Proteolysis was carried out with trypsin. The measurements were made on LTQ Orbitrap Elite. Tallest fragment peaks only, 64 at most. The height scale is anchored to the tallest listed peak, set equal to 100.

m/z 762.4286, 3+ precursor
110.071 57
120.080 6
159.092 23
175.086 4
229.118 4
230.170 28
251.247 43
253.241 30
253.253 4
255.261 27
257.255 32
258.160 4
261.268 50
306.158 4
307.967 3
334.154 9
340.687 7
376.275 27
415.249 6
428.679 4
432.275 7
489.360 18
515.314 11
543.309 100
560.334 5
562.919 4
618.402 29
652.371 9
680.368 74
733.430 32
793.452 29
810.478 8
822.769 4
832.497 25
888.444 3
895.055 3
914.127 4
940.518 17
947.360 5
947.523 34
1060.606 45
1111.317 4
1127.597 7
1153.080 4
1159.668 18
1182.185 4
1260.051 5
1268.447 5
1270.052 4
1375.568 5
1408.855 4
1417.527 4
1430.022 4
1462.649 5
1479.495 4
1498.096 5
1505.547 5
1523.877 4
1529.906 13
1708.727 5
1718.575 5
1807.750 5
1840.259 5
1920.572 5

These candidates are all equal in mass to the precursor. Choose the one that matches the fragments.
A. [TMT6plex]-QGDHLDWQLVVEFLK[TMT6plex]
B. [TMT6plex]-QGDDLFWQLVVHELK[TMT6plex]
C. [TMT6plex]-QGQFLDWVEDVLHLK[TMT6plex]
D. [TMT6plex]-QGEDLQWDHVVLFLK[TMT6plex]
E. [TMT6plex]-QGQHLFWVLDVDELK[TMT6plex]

Chosen: E ([TMT6plex]-QGQHLFWVLDVDELK[TMT6plex]). Matched b and y ion counts: 3 for A, 4 for B, 4 for C, 3 for D and 14 for E.

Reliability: 99%
Assignments: 110.071 is imm H, 120.080 is imm F, 159.092 is imm W, 229.118 is int(LD), 230.170 is whole tag, 306.158 is int(FW-CO), 334.154 is int(FW), 340.687 is b4++, 376.275 is y1, 415.249 is b2, 489.360 is y2, 515.314 is a3, 543.309 is b3, 618.402 is y3, 652.371 is a4, 680.368 is b4, 733.430 is y4, 793.452 is b5, 832.497 is y5, 940.518 is b6, 947.523 is y6, 1060.606 is y7, 1159.668 is y8